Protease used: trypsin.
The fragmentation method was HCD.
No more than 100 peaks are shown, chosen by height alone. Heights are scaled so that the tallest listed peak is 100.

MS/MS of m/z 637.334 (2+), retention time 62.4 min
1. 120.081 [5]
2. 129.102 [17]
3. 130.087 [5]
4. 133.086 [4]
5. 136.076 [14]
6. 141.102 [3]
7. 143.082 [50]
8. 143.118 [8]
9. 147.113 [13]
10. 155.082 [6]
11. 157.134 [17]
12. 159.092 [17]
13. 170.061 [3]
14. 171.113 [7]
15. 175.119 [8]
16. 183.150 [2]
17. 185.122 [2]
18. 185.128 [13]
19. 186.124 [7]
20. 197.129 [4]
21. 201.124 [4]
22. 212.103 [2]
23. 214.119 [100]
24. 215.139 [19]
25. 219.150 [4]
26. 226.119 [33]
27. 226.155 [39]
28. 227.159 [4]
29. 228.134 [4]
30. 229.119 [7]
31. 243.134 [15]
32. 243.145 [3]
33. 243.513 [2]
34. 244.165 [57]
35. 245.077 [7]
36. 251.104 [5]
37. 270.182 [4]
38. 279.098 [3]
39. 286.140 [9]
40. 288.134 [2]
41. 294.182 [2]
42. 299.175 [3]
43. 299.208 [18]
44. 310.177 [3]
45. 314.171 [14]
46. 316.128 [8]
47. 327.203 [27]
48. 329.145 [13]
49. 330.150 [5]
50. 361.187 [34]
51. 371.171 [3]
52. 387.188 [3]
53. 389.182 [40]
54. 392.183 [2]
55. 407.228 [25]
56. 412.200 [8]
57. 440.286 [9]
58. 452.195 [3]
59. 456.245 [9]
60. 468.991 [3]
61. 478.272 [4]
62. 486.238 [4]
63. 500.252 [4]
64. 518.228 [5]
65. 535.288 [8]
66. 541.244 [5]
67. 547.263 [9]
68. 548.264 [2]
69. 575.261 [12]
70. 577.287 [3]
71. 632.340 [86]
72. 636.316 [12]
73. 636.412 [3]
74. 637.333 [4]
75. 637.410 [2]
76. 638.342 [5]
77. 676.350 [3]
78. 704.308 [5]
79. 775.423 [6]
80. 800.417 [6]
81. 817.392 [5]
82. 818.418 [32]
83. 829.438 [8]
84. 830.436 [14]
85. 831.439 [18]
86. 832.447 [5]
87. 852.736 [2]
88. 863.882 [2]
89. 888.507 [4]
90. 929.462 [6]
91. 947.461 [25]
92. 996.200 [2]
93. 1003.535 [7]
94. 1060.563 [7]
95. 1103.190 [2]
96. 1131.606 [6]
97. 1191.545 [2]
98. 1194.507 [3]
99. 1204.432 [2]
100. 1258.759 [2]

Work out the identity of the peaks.
147.113 y1, 244.165 y2, 407.228 y3, 535.288 y5, 632.340 y6, 818.418 y7, 947.461 y8, 143.082 b1, 214.119 b2, 327.203 b3, 456.245 b4, 129.102 y1-18, 130.087 y1-17, 226.155 y2-18, 186.124 a2, 299.208 a3, 637.333 prec^2+, 155.082 internal PG, 157.134 internal AI-28, 185.128 internal AI, 215.139 internal IE-28, 226.119 internal PGA, 243.134 internal IE, 288.134 internal EW-28, 314.171 internal AIE, 316.128 internal EW, 389.182 internal PGAY, 412.200 internal WPGA, 486.238 internal PGAYP, 500.252 internal AIEW, 136.076 imm Y, 159.092 imm W, 227.159 y2-18 13C

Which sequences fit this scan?
(+43.01)-VAIEWPGAYPK
Probability: 99%
Next best: n/a

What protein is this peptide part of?
Engulfment and cell motility protein 1 (ELMO1, Q92556), residues 10 to 20.

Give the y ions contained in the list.
y1, y2, y3, y5, y6, y7 and y8.

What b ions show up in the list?
b1, b2, b3 and b4.

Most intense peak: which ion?
m/z 214.119 represents b2, namely the first 2 residues (VA), charge 1+.